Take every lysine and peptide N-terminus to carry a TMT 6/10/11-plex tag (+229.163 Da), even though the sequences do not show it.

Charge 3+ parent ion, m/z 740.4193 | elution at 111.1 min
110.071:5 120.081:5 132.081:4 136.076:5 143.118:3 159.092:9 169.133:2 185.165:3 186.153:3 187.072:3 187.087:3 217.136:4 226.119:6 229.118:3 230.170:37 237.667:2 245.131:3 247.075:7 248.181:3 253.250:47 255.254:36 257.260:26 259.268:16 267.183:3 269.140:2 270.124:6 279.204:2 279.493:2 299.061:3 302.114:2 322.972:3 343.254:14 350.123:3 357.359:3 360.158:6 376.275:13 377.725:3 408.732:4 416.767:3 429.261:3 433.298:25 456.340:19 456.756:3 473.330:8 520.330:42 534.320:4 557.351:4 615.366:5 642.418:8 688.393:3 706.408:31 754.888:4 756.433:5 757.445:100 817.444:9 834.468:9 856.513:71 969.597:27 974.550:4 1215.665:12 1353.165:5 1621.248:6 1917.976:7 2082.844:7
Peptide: ILWDVLMDAVQWSGK (99%)
Molecular formula: C98[13C]8H165N21[15N]2O26S
Theoretical neutral mass: 2218.2226 Da
Error: +6.1 ppm
Intensity explained: 63%
Cleavages seen: 12 of 14
Taxon: Pisum sativum
Fragment matches:
757.445  b4
856.513  b5
520.330  y3
230.170  whole tag
706.408  y4
969.597  b6
433.298  y2
456.340  b2
343.254  b1
376.275  y1
1215.665  b8
834.468  y5
817.444  y5-NH3
159.092  Imm-W
642.418  b3
247.075  internal MD
360.158  internal LMD
217.136  internal LM-CO
408.732  y5-H2O 2+
688.393  y4-H2O
187.072  internal DA
245.131  internal LM
302.114  internal WD

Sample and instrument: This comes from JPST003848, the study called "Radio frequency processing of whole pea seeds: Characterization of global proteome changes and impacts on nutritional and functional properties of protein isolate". Sample from Lathyrus oleraceus subsp. oleraceus. Peptides were produced with trypsin as the protease. Instrument of acquisition: Q Exactive.